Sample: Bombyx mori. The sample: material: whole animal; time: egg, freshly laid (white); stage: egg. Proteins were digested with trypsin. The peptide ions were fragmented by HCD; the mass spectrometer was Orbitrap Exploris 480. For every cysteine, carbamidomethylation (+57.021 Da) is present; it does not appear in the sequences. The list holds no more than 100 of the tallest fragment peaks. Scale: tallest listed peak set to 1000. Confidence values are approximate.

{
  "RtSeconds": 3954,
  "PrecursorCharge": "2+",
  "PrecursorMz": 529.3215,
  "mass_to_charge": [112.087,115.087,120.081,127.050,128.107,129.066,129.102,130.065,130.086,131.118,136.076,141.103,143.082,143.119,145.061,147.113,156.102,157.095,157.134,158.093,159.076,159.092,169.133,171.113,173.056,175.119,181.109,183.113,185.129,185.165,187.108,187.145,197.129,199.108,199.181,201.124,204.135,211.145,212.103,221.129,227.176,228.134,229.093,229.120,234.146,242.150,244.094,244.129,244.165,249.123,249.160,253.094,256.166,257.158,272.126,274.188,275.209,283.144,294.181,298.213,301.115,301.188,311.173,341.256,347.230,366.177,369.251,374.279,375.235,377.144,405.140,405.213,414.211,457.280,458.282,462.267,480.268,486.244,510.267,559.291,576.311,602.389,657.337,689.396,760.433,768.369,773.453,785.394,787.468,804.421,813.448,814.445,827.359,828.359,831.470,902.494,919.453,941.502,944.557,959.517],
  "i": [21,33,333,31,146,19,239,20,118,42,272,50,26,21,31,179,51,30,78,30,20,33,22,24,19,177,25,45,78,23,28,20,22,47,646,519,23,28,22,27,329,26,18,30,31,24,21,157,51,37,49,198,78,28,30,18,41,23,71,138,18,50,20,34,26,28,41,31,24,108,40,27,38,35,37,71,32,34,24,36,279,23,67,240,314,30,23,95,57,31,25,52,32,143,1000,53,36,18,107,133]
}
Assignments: y1 175.119, y2 274.188, y3 375.235, y4 462.267, y5 576.311, y6 689.396, y7 760.433, y8 831.470, y9 944.557, b2 227.176, b3 298.213, b4 369.251, y1-NH3 158.093, y2-NH3 257.158, y8-NH3 814.445, a2 199.181, a4 341.256, int AA-CO 115.087, int AA 143.082, int LA-CO 157.134, int TV-H2O 183.113, int LA 185.129, int TV 201.124, int IN 228.134, int LAA 256.166, imm R-NH3 112.087
Leading candidate: LLAAINSTVR 0.99
Modifications: none
Elemental formula: C46H84N14O14
Monoisotopic mass: 1056.6291 Da
Precursor error: -0.7 ppm
Matched intensity: 52%
Cleavages seen: 9 of 9
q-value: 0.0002
Protein's organism: Bombyx mori
Stretches of unproven order: none